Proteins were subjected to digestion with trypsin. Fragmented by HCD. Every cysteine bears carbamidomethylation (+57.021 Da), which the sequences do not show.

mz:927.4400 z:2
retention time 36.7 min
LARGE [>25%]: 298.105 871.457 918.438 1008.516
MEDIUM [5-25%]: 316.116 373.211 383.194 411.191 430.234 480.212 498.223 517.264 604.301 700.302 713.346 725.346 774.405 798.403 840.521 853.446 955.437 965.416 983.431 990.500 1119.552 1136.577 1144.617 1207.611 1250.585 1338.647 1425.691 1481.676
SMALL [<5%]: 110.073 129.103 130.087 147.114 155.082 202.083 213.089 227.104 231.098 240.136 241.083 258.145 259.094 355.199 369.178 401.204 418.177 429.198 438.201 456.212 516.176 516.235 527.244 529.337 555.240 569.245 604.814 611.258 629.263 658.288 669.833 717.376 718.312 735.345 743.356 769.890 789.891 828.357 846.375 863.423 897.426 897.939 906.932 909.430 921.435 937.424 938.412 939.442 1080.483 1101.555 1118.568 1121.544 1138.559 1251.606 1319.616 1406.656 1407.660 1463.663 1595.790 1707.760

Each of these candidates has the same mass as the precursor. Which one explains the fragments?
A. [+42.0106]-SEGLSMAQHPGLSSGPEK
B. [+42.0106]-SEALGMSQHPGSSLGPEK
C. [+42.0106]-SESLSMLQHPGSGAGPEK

A. The matched b and y ions number 29 for A, 18 for B and 9 for C.

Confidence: 90%
Fragment matches:
imm(H): 110.073
y1-H2O: 129.103
y1-NH3: 130.087
y1: 147.114
PG internal: 155.082
PE internal: 227.104
a2: 231.098
b2-H2O: 241.083
y2-H2O: 258.145
b2: 259.094
b3-H2O: 298.105
b3: 316.116
y3-H2O: 355.199
y3: 373.211
a4: 401.204
b4-H2O: 411.191
SMAQ internal: 418.177
b4: 429.198
y4: 430.234
b5-H2O: 498.223
b5: 516.235
y5: 517.264
y6: 604.301
b6-H2O: 629.263
y13^2: 669.833
b7-H2O: 700.302
y14^2: 713.346
y7: 717.376
b7: 718.312
y15^2: 769.890
y8: 774.405
y16-NH3^2: 789.891
y16^2: 798.403
b8-H2O: 828.357
b8: 846.375
y9-H2O: 853.446
y9: 871.457
precursor-H2O^2: 918.438
a9: 955.437
b9-H2O: 965.416
b9: 983.431
y10-H2O: 990.500
y10: 1008.516
b10: 1080.483
y11-H2O: 1118.568
y11-NH3: 1119.552
y11: 1136.577
y12: 1207.611
b12: 1250.585
b13-H2O: 1319.616
y13: 1338.647
b14-H2O: 1406.656
y14-H2O: 1407.660
y14: 1425.691
b15-H2O: 1463.663
b15: 1481.676
y16: 1595.790
b17: 1707.760